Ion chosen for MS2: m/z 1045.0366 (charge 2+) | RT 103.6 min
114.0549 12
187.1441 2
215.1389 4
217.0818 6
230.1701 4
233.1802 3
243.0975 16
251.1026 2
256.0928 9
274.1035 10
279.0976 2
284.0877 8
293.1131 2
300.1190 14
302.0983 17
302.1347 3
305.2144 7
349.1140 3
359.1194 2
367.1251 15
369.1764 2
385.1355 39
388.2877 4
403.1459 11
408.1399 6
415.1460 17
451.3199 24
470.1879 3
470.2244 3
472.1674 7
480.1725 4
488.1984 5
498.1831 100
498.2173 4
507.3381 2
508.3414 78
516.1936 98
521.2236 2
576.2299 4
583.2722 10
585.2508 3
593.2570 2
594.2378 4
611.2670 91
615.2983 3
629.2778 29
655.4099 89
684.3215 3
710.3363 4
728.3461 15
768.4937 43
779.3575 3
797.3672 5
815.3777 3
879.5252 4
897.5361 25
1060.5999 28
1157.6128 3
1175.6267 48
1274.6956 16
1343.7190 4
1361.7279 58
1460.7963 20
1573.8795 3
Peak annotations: 114.05 -> b1 | 187.14 -> int TL-28 | 215.14 -> int TL | 217.08 -> int DT | 243.10 -> b2 | 251.10 -> int DY-28 | 256.09 -> int GDT-18 | 274.10 -> int GDT | 279.10 -> int DY | 284.09 -> int EGD-18 | 293.11 -> int YE | 300.12 -> b3 | 302.10 -> int EGD | 302.13 -> int SVD | 305.21 -> cleaved tag | 403.15 -> int EGDT | 408.14 -> int DYE | 415.15 -> b4 | 451.32 -> y1 | 488.20 -> a5 | 498.18 -> b5-18 | 508.34 -> y2 | 516.19 -> b5 | 521.22 -> int DYEI | 611.27 -> b6-18 | 629.28 -> b6 | 655.41 -> y3 | 710.34 -> b7-18 | 728.35 -> b7 | 768.49 -> y4 | 797.37 -> b8-18 | 815.38 -> b8 | 879.53 -> y5-18 | 897.54 -> y5 | 1060.60 -> y6 | 1157.61 -> y7-18 | 1175.63 -> y7 | 1274.70 -> y8 | 1343.72 -> y9-18 | 1361.73 -> y9 | 1460.80 -> y10 | 1573.88 -> y11
Candidate: (+42.01)-AEGDTLVSVDYEIFGK(+304.21), 0.99
Modifications: acetylation on the N-terminus and a TMTpro tag on K16
Molecular formula: C88[13C]7H146N18[15N]2O32
Theoretical neutral mass: 2088.0588 Da
Bonds covered: 15 of 15
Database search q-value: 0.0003
From protein: acylphosphatase (Acyp1, A0A0G2K899)
Residues: 117-132
Organism: Rattus norvegicus
Observed mass: 2088.059 Da
Residues the ladder does not order: none

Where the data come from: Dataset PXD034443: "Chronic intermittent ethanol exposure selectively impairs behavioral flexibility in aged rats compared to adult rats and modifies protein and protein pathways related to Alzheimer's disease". Source species: Rattus norvegicus. The sample: material: hippocampus; time: aged (70 weeks old at start); tmt mix: ethanol gavage and water gavage rats; fraction: 15. For digestion, trypsin was used. For these measurements the instrument was Q Exactive HF.